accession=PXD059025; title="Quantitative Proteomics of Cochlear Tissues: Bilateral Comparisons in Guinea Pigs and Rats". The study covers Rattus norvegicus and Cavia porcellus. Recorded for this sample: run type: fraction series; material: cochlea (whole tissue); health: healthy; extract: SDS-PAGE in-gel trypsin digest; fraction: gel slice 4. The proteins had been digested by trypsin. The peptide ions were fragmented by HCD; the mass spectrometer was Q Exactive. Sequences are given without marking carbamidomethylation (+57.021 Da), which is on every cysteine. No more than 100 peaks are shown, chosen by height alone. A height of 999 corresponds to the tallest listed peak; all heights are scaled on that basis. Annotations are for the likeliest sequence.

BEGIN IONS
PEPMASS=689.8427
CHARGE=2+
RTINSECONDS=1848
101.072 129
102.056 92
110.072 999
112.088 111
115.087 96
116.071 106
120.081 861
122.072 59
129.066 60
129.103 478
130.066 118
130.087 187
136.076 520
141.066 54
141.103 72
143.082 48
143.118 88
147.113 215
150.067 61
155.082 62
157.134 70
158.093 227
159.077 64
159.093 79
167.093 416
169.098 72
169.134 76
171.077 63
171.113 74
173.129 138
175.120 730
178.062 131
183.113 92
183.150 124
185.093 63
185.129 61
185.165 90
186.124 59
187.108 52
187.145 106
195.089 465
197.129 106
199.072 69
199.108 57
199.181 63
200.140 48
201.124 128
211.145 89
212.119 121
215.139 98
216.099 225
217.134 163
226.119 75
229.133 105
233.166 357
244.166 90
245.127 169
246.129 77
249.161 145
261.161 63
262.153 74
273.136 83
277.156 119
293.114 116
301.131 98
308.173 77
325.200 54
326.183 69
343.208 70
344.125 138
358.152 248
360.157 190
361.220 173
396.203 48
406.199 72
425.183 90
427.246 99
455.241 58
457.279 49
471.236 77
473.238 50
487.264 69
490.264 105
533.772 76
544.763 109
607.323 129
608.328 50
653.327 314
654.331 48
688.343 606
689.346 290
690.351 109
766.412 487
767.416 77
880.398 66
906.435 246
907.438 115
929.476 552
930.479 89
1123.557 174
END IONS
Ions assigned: 120.08 imm. F | 175.12 y1+ | 136.08 imm. Y | 906.44 y8+ | 158.09 y1-NH3+ | 360.16 internal PFD | 607.32 y5+ | 183.15 a2+ | 907.44 y8+ 13C | 112.09 imm. R-NH3 | 229.13 y2-NH3+ | 211.15 b2+ | 343.21 y3+ | 326.18 y3-NH3+ | 325.20 y3-H2O+ | 473.24 b4+ | 608.33 y5+ 13C
Top hit: LPFDPSDTYPAR
Assignment confidence: 0.90
Elemental formula: C63H91N15O20
Precursor error: +10.4 ppm
Explained intensity: 24%
Cleavages seen: 5 of 11
Taxon: Cavia porcellus
Measured neutral mass: 1377.671 Da